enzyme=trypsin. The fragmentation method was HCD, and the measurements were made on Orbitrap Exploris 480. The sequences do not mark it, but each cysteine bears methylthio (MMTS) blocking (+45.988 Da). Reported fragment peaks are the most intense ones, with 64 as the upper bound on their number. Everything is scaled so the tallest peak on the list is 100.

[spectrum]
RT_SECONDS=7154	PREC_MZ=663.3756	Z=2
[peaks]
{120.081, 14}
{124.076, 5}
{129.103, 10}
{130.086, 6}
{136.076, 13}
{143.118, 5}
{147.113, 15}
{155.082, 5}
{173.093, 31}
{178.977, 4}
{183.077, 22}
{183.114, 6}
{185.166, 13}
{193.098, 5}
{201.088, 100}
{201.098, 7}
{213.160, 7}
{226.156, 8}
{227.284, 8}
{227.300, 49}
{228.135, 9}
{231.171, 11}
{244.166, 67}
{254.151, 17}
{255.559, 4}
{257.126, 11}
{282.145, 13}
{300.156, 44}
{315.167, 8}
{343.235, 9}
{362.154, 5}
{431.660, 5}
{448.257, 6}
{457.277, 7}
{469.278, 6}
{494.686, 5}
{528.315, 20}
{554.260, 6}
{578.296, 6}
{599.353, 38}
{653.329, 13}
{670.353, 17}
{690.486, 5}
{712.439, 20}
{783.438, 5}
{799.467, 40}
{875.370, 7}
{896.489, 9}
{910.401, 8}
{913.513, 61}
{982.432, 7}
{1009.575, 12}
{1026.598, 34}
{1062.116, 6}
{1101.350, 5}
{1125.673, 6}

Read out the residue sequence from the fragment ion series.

The neutral mass calculated from the precursor m/z 663.3756 and charge 2+ is 1324.737 Da.

y ions in order from the C-terminus, measured from water plus a proton (19.018):
y1 147.113: +128.095 = K
y2 244.166: +97.053 = P
y3 343.235: +99.069 = V
y4 457.277: +114.042 = N
y5 528.315: +71.038 = A
y6 599.353: +71.038 = A
y7 712.439: +113.086 = L/I
y8 799.467: +87.028 = S
y9 913.513: +114.046 = N
y10 1026.598: +113.085 = L/I
y11 1125.673: +99.075 = V
The whole peptide (MH+) lies 200.07 above the last y ion, matching a gap (could be A + E, in either order)

Take a proton (1.007) as the start and read the b series from the N-terminus:
b2 201.088: +200.081 = a gap (could be A + E, in either order)
b3 300.156: +99.068 = V

Putting the steps together: [gap 200.081]VLNSLAANVPK. This is not a full sequence. L = Leu or Ile.

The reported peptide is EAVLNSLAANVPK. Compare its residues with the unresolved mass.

200.081 Da is EA, whose residues add up to 200.080.
The whole peptide comes to 1324.735 Da, against 1324.737 measured.

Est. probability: 99%
Ions assigned: 129.103 [y1-H2O] | 130.086 [y1-NH3] | 147.113 [y1] | 173.093 [a2] | 183.077 [b2-H2O] | 185.166 [int(VL-CO)] | 201.088 [b2] | 213.160 [int(VL)] | 226.156 [y2-H2O] | 228.135 [int(LN)] | 244.166 [y2] | 257.126 [int(AAN)] | 282.145 [b3-H2O] | 300.156 [b3] | 315.167 [int(LNS)] | 343.235 [y3] | 448.257 [y9-H2O++] | 457.277 [y4] | 528.315 [y5] | 599.353 [y6] | 712.439 [y7] | 799.467 [y8] | 896.489 [y9-NH3] | 913.513 [y9] | 1009.575 [y10-NH3] | 1026.598 [y10] | 1125.673 [y11]